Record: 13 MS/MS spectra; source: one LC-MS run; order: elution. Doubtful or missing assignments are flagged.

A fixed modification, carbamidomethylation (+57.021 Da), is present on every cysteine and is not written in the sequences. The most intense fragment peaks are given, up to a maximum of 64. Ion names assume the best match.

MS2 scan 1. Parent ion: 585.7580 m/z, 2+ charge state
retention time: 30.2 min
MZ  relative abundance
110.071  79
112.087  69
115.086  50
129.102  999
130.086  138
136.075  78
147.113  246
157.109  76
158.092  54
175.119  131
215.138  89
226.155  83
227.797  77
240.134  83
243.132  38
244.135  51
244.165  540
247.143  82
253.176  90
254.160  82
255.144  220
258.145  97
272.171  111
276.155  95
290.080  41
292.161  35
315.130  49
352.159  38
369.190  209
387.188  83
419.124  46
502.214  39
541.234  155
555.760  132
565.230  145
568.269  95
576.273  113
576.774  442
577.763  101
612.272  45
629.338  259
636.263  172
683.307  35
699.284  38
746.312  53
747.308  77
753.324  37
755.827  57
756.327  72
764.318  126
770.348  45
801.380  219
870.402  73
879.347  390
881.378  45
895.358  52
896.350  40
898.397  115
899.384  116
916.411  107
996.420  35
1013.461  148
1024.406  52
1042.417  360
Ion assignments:
y1-H2O: 129.102
y7: 879.347
y8: 1042.417
y1: 147.113
y5: 636.263
y4: 565.230
y1-NH3: 130.086
y6: 764.318
y2-H2O: 258.145
y2: 276.155
y3-H2O: 387.188
imm Y: 136.075
y6-NH3: 747.308
y6-H2O: 746.312
b8: 1024.406
b7: 895.358
internal DQA: 315.130
internal CEE: 419.124
b2: 292.161
ID: KYDQACEEK
Assignment confidence: 0.99
Theoretical neutral mass: 1169.5023 Da
Matched intensity: 40%
From protein: Uveal autoantigen with coiled-coil domains and ankyrin repeats (Uaca, Q8CGB3)
Protein positions: 1255-1263
Further peaks fit a co-eluting peptide: RPDGDAASQPR/2 at m/z 585.29, with y1 175.119, b2 254.160, y2 272.171, b3 369.190, b5 541.234, b6 612.272, y6 629.338, b7 683.307, y8 801.380, b9 898.397, y9 916.411, y10 1013.461

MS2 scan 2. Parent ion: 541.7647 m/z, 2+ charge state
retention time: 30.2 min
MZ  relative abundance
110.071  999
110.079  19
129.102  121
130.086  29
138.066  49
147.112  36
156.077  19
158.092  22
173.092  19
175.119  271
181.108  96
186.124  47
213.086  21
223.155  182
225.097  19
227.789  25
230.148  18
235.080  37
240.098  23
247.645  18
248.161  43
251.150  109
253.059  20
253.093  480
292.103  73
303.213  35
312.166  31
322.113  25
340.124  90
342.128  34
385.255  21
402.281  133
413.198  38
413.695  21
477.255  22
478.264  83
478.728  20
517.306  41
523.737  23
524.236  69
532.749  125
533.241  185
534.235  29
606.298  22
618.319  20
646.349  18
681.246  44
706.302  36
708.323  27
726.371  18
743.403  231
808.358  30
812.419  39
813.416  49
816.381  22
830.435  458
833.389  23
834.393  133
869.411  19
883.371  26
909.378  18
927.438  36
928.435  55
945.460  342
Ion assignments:
imm H: 110.071
b2: 253.093
y7: 830.435
y8: 945.460
y1: 175.119
y6: 743.403
y3: 402.281
b3: 340.124
y8-NH3: 928.435
b6: 681.246
y4: 517.306
y7-H2O: 812.419
b2-H2O: 235.080
y2: 303.213
internal PED: 342.128
b3-H2O: 322.113
y1-NH3: 158.092
y3-NH3: 385.255
a2: 225.097
y5: 646.349
y6-NH3: 726.371
ID: HDSPEDVKR
Assignment confidence: 0.99
Theoretical neutral mass: 1081.5152 Da
Matched intensity: 62%
From protein: Stress-induced-phosphoprotein 1 (Stip1, Q60864)
Protein positions: 479-487

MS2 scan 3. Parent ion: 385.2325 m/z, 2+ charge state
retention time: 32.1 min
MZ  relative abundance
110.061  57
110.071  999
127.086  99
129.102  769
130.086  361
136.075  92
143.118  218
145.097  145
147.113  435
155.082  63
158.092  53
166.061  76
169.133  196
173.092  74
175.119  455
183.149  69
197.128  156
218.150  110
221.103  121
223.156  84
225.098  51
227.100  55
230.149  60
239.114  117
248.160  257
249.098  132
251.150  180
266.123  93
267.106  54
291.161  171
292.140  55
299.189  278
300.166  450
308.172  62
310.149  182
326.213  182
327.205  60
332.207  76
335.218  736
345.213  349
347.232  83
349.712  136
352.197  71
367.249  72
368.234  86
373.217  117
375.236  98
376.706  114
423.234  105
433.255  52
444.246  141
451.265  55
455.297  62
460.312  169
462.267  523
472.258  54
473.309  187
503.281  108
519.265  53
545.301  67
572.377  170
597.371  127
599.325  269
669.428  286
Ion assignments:
imm H: 110.071
y1-H2O: 129.102
y1: 147.113
y1-NH3: 130.086
y5²⁺: 299.189
y2: 248.160
b3: 310.149
y4: 460.312
a2: 145.097
y6²⁺: 349.712
y5: 597.371
b4: 423.234
y3: 347.232
b2: 173.092
internal THL: 352.197
b2-H2O: 155.082
y2-H2O: 230.149
b3-H2O: 292.140
internal THLV: 451.265
ID: ATHLVTK
Assignment confidence: 0.99
Theoretical neutral mass: 768.4494 Da
Matched intensity: 39%
From protein: Serine/threonine-protein kinase SIK3 (Sik3, Q6P4S6)
Protein positions: 83-89

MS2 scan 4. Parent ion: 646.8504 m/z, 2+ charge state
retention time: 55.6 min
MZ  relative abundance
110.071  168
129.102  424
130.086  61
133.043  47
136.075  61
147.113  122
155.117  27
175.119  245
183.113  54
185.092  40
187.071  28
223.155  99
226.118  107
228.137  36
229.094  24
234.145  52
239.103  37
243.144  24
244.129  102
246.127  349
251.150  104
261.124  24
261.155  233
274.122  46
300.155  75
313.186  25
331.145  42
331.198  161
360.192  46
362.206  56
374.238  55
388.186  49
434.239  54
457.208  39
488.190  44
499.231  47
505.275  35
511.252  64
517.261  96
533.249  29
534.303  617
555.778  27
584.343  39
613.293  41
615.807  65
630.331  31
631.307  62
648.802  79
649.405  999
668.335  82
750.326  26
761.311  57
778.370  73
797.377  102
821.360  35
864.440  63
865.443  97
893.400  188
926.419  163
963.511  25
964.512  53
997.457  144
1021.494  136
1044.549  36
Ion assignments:
y1-H2O: 129.102
imm H: 110.071
y3: 331.198
y1: 147.113
b2: 251.150
a2: 223.155
y1-NH3: 130.086
y2: 234.145
y3-H2O: 313.186
ID: HLQAQGVEVPSK
Assignment confidence: 0.90
Theoretical neutral mass: 1291.6884 Da
Matched intensity: 18%
From protein: Eukaryotic translation initiation factor 5B (Eif5b, Q05D44)
Protein positions: 424-435
Further peaks fit a co-eluting peptide: CLKDEDPYVR/2 at m/z 647.81, with y1 175.119, b2 274.122, y4 534.303, b6 761.311, y6 778.370, y7 893.400, y8 1021.494

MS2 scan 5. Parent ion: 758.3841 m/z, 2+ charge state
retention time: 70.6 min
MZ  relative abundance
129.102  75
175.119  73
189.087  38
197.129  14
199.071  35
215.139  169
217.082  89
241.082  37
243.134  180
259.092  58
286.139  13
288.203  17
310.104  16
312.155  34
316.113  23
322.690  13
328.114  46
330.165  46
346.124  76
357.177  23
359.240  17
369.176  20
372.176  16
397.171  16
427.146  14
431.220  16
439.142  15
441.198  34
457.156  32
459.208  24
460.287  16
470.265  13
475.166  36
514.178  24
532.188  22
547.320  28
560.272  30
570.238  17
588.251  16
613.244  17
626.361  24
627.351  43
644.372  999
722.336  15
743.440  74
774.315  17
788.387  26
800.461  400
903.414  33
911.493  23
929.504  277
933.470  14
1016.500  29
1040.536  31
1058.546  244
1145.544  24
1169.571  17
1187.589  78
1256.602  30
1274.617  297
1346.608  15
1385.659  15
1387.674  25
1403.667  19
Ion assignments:
y1: 175.119
y7: 903.414
y4: 560.272
y8: 1016.500
y6: 788.387
y11: 1387.674
y9: 1145.544
ID: KLEELDLDEQQR
Assignment confidence: 0.90
Theoretical neutral mass: 1514.7577 Da
Matched intensity: 6%
From protein: Dual specificity mitogen-activated protein kinase kinase 2 (Map2k2, Q63932)
Protein positions: 40-51
Further peaks fit a co-eluting peptide: LESEEEGVPSTAIR/2 at m/z 758.88, with b2 243.134, y2 288.203, b3 330.165, y3 359.240, b4 459.208, y4 460.287, y5 547.320, b5 588.251, y6 644.372, y7 743.440, b7 774.315, y8 800.461, y9 929.504, y10 1058.546, y11 1187.589, y12 1274.617, y13 1403.667

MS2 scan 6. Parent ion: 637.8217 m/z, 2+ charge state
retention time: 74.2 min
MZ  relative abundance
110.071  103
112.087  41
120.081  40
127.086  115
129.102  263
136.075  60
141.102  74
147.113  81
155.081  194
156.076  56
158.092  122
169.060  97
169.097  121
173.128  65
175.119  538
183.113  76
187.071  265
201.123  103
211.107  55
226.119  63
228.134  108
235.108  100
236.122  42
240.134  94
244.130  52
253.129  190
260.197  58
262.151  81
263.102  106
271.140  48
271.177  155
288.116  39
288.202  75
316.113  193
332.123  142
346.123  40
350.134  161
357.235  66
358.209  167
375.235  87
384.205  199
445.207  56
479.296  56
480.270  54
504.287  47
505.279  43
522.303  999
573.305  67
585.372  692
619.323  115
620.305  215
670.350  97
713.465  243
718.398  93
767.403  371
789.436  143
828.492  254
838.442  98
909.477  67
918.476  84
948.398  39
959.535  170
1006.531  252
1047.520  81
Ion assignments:
y5: 585.372
y1: 175.119
b2: 187.071
y7: 828.492
y6: 713.465
b3: 316.113
y8: 959.535
y3-NH3: 358.209
y1-NH3: 158.092
b2-H2O: 169.060
y3: 375.235
y2: 262.151
y10²⁺: 573.305
y6²⁺: 357.235
y8²⁺: 480.270
imm R-NH3: 112.087
a3: 288.116
ID: (ac)-SGEMDKPLISR
Assignment confidence: 0.99
Theoretical neutral mass: 1273.6336 Da
Matched intensity: 35%
From protein: Metalloreductase STEAP3 (Steap3, Q8CI59)
Protein positions: 2-12
Further peaks fit a co-eluting peptide: GPLPAAPPTAPER/2 at m/z 637.35, with b2 155.081, y6 670.350, y7 767.403, y8 838.442, y9 909.477, y10 1006.531

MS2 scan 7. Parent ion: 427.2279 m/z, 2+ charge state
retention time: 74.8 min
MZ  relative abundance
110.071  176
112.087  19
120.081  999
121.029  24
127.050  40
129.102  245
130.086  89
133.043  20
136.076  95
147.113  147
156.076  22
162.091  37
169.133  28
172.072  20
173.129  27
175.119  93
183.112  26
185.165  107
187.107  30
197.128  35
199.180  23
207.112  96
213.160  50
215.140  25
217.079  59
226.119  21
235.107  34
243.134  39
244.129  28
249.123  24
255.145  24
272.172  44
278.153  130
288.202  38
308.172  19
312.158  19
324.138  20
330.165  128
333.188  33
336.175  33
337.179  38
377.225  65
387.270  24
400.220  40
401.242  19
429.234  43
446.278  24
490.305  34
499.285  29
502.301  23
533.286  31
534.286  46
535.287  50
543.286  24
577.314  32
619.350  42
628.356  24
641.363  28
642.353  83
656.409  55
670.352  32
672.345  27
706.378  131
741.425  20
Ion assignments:
imm F: 120.081
y1-H2O: 129.102
y1: 147.113
y6: 706.378
y2: 278.153
internal SEL: 330.165
internal LV-CO: 185.165
a2: 207.112
y1-NH3: 130.086
y3: 377.225
internal LV: 213.160
internal SELV: 429.234
y5: 619.350
internal EL: 243.134
b2: 235.107
y4: 490.305
internal EL-CO: 215.140
ID: FSELVMK
Assignment confidence: 0.99
Theoretical neutral mass: 852.4415 Da
Matched intensity: 58%
From protein: Cytoskeleton-associated protein 5 (Ckap5, A2AGT5)
Protein positions: 1705-1711

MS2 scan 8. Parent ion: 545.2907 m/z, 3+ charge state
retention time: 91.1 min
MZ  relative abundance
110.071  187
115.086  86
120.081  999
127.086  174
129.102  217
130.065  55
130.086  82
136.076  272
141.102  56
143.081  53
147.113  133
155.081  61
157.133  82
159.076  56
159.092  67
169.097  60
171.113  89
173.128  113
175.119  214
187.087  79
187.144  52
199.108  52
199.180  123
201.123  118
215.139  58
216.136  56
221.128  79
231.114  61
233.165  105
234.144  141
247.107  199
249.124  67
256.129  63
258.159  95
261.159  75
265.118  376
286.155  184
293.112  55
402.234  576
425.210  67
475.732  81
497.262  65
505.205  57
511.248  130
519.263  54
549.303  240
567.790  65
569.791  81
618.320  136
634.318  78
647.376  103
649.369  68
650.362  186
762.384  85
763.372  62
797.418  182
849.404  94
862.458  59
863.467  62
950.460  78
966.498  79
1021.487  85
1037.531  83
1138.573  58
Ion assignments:
imm F: 120.081
y1: 175.119
imm H: 110.071
b6-H2O: 650.362
b2: 286.155
y11²⁺: 618.320
y5: 647.376
a2: 258.159
y9: 1037.531
y10²⁺: 569.791
y8: 966.498
imm W: 159.092
y10: 1138.573
y9²⁺: 519.263
ID: VWLPTAGFDHHVVR
Assignment confidence: 0.99
Theoretical neutral mass: 1632.8525 Da
Matched intensity: 32%
From protein: Phosphatidylinositol 4-kinase beta (Pi4kb, Q8BKC8)
Protein positions: 367-380
Further peaks fit a co-eluting peptide: AAGAGNEAAALFLATSGAHANHR/4 at m/z 545.28, with b2 143.081, y4 497.262, y5 634.318, y8 849.404, y9 950.460, y10 1021.487

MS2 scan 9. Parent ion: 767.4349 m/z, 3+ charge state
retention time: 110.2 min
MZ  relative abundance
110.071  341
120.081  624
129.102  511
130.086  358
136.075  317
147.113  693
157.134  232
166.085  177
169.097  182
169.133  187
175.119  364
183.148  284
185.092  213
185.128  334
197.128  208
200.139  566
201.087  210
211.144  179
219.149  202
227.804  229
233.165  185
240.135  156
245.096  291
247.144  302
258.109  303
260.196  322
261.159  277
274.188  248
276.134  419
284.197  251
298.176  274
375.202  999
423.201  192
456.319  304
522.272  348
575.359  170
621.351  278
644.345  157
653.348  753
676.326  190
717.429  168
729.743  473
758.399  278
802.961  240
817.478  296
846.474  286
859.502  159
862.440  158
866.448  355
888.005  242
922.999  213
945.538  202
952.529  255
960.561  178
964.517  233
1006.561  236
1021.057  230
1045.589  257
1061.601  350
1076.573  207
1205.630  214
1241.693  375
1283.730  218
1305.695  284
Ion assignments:
y1: 147.113
y1-H2O: 129.102
y21³⁺: 729.743
y1-NH3: 130.086
imm H: 110.071
y2: 260.196
y4: 456.319
a2: 183.148
b3: 298.176
y20²⁺: 1045.589
y18²⁺: 952.529
internal AIV: 284.197
y17²⁺: 888.005
y15²⁺: 802.961
b20²⁺: 1021.057
y12: 1283.730
b18²⁺: 922.999
b2: 211.144
y16²⁺: 859.502
ID: LPSVEGLHAIVVSDRDGVPVIK
Assignment confidence: 0.90
Theoretical neutral mass: 2299.2900 Da
Matched intensity: 31%
From protein: Ragulator complex protein LAMTOR3 (Lamtor3, O88653)
Protein positions: 13-34

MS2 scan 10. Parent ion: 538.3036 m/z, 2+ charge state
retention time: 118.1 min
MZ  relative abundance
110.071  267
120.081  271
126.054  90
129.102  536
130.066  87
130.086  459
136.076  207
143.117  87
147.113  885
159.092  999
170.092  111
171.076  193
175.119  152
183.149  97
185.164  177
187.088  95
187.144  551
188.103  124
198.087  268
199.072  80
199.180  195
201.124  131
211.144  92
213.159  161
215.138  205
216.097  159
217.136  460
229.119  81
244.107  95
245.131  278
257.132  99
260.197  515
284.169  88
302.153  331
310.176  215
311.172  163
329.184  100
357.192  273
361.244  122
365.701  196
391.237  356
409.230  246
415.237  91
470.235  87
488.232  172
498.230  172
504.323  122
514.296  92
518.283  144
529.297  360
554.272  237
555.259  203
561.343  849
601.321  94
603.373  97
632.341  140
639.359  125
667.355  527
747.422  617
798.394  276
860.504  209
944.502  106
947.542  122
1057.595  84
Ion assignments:
imm W: 159.092
y1: 147.113
y5: 561.343
y6: 747.422
y1-H2O: 129.102
b6-H2O: 667.355
y2: 260.197
internal LM-CO: 217.136
y1-NH3: 130.086
prec-H2O²⁺: 529.297
y3: 391.237
internal GLM: 302.153
internal LM: 245.131
b7-H2O: 798.394
internal LWG: 357.192
b2-H2O: 198.087
b5-H2O: 554.272
y7: 860.504
b5-NH3: 555.259
y6-NH3²⁺: 365.701
internal WGLM: 488.232
b4-NH3: 498.230
b3-H2O: 311.172
b2: 216.097
internal SL: 201.124
a2: 188.103
y8: 947.542
y4: 504.323
b3: 329.184
internal WG: 244.107
internal GLMI: 415.237
b2-NH3: 199.072
ID: QSLWGLMIK
Assignment confidence: 0.99
Theoretical neutral mass: 1074.5896 Da
Matched intensity: 68%
From protein: Translation initiation factor eIF2B subunit epsilon (Eif2b5, Q8CHW4)
Protein positions: 508-516

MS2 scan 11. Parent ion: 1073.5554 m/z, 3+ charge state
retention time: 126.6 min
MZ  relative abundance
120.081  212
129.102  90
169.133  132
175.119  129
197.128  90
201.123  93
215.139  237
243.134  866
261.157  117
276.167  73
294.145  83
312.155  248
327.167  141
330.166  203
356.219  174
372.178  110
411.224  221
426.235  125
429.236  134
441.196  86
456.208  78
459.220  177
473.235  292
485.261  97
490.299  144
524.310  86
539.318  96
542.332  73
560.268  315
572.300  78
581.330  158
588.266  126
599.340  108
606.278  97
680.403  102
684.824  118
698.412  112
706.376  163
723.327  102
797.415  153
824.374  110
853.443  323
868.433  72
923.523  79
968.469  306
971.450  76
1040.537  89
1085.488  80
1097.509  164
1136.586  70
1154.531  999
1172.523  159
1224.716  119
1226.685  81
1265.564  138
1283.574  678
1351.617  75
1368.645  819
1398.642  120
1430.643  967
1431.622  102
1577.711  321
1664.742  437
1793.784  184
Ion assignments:
y12: 1368.645
y5: 560.268
y4: 473.235
b3-H2O: 312.155
b4-H2O: 411.224
imm F: 120.081
b3: 330.166
y10: 1172.523
b6-H2O: 581.330
internal PTQ: 327.167
b4: 429.236
internal PV-CO: 169.133
internal PTQV: 426.235
y12²⁺: 684.824
y2: 261.157
b7: 698.412
y7: 824.374
b6: 599.340
b7-H2O: 680.403
y6: 723.327
internal PTQVL: 539.318
a2: 201.123
y1-H2O: 129.102
internal PV: 197.128
y19²⁺: 1040.537
b5-H2O: 524.310
y9: 1085.488
b10-H2O: 923.523
y4-NH3: 456.208
y8: 971.450
y12-NH3: 1351.617
ID: EVTVLGVATAPTQVLSNGIPVSNFTYSPDNK
Assignment confidence: 0.90
Theoretical neutral mass: 3217.6507 Da
Matched intensity: 38%
From protein: Lysosomal alpha-glucosidase (Gaa, P70699)
Protein positions: 904-934

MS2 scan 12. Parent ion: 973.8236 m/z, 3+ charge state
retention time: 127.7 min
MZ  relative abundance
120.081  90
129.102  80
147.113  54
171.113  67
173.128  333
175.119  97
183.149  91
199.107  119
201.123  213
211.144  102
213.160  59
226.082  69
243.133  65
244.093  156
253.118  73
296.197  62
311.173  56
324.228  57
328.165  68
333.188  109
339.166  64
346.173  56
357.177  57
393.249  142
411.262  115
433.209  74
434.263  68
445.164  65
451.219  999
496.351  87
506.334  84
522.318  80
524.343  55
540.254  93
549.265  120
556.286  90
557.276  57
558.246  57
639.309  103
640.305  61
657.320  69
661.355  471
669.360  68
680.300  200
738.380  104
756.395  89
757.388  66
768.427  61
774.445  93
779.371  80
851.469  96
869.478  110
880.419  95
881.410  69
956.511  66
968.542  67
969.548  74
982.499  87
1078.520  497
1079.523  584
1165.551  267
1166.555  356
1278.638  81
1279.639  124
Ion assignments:
b2: 244.093
y1-H2O: 129.102
b2-H2O: 226.082
y4: 434.263
b3-H2O: 339.166
b3: 357.177
y1: 147.113
ID: ENLEETLQLEIENCKEEIASISSLK
Assignment confidence: 0.60

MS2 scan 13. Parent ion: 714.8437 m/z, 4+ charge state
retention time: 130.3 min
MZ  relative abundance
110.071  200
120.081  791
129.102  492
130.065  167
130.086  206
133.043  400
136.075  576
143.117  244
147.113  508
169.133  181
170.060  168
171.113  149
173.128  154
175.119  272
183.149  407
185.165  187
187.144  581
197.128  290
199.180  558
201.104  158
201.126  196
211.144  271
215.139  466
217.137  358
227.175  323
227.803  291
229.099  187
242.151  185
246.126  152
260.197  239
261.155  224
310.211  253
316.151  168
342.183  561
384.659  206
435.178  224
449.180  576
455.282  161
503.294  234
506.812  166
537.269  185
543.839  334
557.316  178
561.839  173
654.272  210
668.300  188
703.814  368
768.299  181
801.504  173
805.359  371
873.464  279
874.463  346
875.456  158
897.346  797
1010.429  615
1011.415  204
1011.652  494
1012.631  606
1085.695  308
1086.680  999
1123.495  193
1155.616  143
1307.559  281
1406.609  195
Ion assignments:
b7: 897.346
imm F: 120.081
b8: 1010.429
b7²⁺: 449.180
y1: 147.113
y1-H2O: 129.102
a1: 133.043
y6: 805.359
y11²⁺: 703.814
y10: 1307.559
y2: 261.155
y10²⁺: 654.272
y1-NH3: 130.086
b6²⁺: 384.659
imm H: 110.071
y11: 1406.609
y5: 668.300
y4: 537.269
b6: 768.299
a2: 246.126
ID: CIDHNQEILLTIVNDCIHMFENK
Assignment confidence: 0.90
Theoretical neutral mass: 2855.3405 Da
Matched intensity: 36%
From protein: Carnosine N-methyltransferase (Carnmt1, Q80UY1)
Protein positions: 106-128

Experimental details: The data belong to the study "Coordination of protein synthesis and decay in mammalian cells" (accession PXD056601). The sample originates from Mus musculus. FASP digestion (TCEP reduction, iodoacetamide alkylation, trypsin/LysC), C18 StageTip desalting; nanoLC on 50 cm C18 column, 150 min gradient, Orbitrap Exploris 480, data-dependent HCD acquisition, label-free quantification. The sample was digested using trypsin. MS/MS on Orbitrap Exploris 480, fragmentation by HCD.